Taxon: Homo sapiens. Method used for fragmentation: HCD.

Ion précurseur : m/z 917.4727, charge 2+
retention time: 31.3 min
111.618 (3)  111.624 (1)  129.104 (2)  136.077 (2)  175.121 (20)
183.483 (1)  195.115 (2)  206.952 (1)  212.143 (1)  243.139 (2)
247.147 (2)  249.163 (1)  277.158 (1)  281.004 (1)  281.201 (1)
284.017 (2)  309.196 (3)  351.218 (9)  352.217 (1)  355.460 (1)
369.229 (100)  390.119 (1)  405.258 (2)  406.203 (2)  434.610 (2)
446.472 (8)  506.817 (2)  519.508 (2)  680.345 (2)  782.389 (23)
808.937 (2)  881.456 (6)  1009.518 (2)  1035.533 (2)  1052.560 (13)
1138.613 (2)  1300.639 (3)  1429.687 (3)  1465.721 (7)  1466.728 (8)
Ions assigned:
175.121 → y1+
369.229 → y3+
782.389 → y7+
881.456 → y8+
1009.518 → y9+
405.258 → b3+
351.218 → y3-H2O+
195.115 → internal-PP
249.163 → internal-YL-CO
277.158 → internal-YL
136.077 → immonium Y
Best hit: KYLKYEQVPNSDPPR (90%)
PTMs: none
Formula: C83H128N22O25
Calculated monoisotopic mass: 1832.9421 Da
Intensity explained: 68%
Protein match: Melanoma-associated antigen B1 (MAGEB1, P43366)
Residues: 253-267
Neutral mass: 1832.931 Da
Order taken from the database: K1-L3, K4-E6, P9-D12